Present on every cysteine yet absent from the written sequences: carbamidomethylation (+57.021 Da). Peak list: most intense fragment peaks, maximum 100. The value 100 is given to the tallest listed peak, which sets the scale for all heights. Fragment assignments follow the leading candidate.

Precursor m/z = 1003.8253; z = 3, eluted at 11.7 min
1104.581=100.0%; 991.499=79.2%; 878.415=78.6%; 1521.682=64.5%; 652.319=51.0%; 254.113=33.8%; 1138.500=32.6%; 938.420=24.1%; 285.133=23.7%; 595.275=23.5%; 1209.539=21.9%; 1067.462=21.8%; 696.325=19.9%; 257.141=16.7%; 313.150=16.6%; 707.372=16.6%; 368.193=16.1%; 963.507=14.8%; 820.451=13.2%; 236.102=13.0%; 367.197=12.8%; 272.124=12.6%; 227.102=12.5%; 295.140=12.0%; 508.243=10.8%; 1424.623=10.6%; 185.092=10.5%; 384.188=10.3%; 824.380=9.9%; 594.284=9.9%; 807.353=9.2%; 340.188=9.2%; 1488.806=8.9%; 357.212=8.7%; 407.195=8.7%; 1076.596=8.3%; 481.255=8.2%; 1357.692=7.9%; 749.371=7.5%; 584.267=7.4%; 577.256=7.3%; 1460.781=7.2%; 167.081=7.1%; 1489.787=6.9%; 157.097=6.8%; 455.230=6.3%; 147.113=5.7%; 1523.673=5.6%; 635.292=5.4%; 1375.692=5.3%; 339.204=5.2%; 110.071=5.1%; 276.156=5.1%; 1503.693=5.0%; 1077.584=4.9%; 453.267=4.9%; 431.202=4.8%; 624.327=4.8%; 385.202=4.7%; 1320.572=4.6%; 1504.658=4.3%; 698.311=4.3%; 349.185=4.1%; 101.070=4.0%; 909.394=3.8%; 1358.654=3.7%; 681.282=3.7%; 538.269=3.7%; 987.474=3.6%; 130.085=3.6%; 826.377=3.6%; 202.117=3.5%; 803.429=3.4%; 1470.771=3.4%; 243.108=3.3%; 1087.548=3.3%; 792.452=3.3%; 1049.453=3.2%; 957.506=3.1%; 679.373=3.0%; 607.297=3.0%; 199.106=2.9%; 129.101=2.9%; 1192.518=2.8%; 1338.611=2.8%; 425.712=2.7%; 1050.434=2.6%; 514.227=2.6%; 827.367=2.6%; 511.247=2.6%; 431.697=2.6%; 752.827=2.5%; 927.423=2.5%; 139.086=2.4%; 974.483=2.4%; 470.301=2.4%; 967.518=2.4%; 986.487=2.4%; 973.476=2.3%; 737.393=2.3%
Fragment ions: y1 +K (147.113), y2 +E (276.156), y3 +M (407.195), y4 +T (508.243), y5 +S (595.275), y6 +T (696.325), y7 +Q (824.380), y8 +N (938.420), y9 +E (1067.462), y10 +A (1138.500), y11 +A (1209.539), y13 +SQ (1424.623), y14 +P (1521.682), b2 +HF (285.133), b4 +PV (481.255), b6 +GN (652.319), b7 +P (749.371), b8 +E (878.415), b9 +I (991.499), b10 +L (1104.581), b13 +PSS (1375.692), y1-18 (129.101), y1-17 (130.085), y7-17 (807.353), y9-18 (1049.453), y9-17 (1050.434), y11-17 (1192.518), y12-17 (1320.572), y14-17 (1504.658), y14-17^2 (752.827), b6-17 (635.292), b8-17^2 (431.202), b10-17 (1087.548), b13-18 (1357.692), b14-18 (1470.771), a2 (257.141), a6 (624.327), a9 (963.507), VG internal (157.097), PS-18 internal (167.081), PS internal (185.092), PE-28 internal (199.106), PE internal (227.102), NQ internal (243.108), PSS-18 internal (254.113), PSS internal (272.124), PSQ-18 internal (295.140), PSQ internal (313.150), PEI internal (340.188), PVGN internal (368.193), PSQA internal (384.188), PEIL internal (453.267), PSQAAE internal (584.267), PVGNPE internal (594.284), immonium Q (101.070), immonium H (110.071)
Call: HFPVGNPEILPSSLPSQAAENQTSTMEK (0.99)
Mods: none
Error: -0.3 ppm
Matched intensity: 80%
Bond coverage: 21 of 27
Observed mass: 3008.454 Da

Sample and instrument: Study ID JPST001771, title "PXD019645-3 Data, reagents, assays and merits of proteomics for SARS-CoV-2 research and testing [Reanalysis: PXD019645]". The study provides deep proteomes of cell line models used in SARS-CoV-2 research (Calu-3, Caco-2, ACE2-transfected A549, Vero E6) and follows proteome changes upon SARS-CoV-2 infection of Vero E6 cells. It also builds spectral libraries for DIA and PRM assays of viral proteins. The sample: material: cells. The proteins underwent trypsin digestion. Measurements were performed with Orbitrap Fusion Lumos as the instrument.